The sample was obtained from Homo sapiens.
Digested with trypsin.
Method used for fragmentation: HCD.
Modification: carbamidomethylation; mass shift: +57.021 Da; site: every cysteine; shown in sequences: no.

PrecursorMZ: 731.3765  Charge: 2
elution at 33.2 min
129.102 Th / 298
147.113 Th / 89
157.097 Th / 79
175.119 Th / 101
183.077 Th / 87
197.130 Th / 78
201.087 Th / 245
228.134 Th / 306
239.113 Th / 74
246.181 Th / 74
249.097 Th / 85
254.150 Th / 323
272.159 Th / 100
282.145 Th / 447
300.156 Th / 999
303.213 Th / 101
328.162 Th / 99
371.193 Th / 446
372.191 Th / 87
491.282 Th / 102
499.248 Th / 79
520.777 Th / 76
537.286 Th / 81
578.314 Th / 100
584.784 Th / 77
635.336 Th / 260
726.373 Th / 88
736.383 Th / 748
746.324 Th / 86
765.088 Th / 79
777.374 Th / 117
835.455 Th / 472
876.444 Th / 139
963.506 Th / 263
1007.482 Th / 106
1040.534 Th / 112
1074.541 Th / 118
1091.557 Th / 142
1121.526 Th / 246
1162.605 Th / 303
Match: [+42.0106]-GTVAQQVTGSSGTVK
Chance of being right: 0.90
PTMs: acetylation on the N-terminus
Formula: C60H104N18O24
Monoisotopic mass: 1460.7471 Da
Intensity explained: 75%
Cleavages seen: 11 of 14
From protein: DNA repair protein RAD51 homolog 4 (RAD51D, O75771)
Residues: 187-201
Organism: Homo sapiens
Residues whose order the peaks leave open: G1-T2, S11-T13
Matched peaks: y1-H2O at 129.102, y1 at 147.113, b2-H2O at 183.077, b2 at 201.087, internal QV at 228.134, y2 at 246.181, a3 at 272.159, b3-H2O at 282.145, b3 at 300.156, internal AQQ at 328.162, b4 at 371.193, y5 at 491.282, b5 at 499.248, y11-H2O^2+ at 537.286, y6 at 578.314, y7 at 635.336, b7 at 726.373, y8 at 736.383, y9 at 835.455, y10 at 963.506, y11-NH3 at 1074.541, y11 at 1091.557, y12 at 1162.605